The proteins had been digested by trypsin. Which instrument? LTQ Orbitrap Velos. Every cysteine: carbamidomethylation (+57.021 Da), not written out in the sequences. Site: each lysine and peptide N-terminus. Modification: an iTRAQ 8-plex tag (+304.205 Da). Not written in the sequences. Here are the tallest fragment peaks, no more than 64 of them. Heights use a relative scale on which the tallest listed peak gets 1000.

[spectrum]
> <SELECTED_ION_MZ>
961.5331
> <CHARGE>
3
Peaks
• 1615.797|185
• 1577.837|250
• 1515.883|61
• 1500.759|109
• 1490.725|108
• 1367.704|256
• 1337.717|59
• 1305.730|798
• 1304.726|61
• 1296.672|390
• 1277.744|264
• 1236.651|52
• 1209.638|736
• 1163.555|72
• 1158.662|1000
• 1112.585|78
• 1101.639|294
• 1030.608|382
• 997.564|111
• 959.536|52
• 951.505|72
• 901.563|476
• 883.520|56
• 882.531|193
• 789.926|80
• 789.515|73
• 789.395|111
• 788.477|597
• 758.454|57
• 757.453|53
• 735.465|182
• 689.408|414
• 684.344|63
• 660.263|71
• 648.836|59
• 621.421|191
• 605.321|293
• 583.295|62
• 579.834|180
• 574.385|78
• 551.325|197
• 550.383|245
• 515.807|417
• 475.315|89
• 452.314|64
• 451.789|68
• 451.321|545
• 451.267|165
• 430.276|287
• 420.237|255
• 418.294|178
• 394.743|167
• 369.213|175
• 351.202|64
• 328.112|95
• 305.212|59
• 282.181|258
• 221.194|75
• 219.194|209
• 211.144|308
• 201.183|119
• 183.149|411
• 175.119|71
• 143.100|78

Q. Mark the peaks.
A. 451.321 is y1 +K | 550.383 is y2 +V | 621.421 is y3 +A | 735.465 is y4 +N | 882.531 is y5 +F | 997.564 is y6 +D | 1112.585 is y7 +D | 1209.638 is y8 +P | 605.321 is y8^2 | 1296.672 is y9 +S | 648.836 is y9^2 | 1367.704 is y10 +A | 1577.837 is y12 +PI | 418.294 is b1 +L | 475.315 is b2 +G | 574.385 is b3 +V | 689.408 is b4 +D | 788.477 is b5 +V | 901.563 is b6 +I | 1030.608 is b7 +E | 1101.639 is b8 +A | 1158.662 is b9 +G | 1305.730 is b10 +F | 1515.883 is b12 +PI | 183.149 is int. PI-28 | 211.144 is int. PI | 282.181 is int. PIA | 328.112 is int. PDD | 369.213 is int. PIAS | 660.263 is int. PDDFNA | 305.212 is cleaved tag

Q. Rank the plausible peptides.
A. LGVDVIEAGFPIASPDDFNAVK (confidence 0.99)

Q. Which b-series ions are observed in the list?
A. b1, b2, b3, b4, b5, b6, b7, b8, b9, b10 and b12.

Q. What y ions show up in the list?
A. y1, y2, y3, y4, y5, y6, y7, y8, y9, y10 and y12.

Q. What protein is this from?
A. 2-isopropylmalate synthase (PTTT1_LOCUS46617, A0A8J9SG73), residues 123 to 144.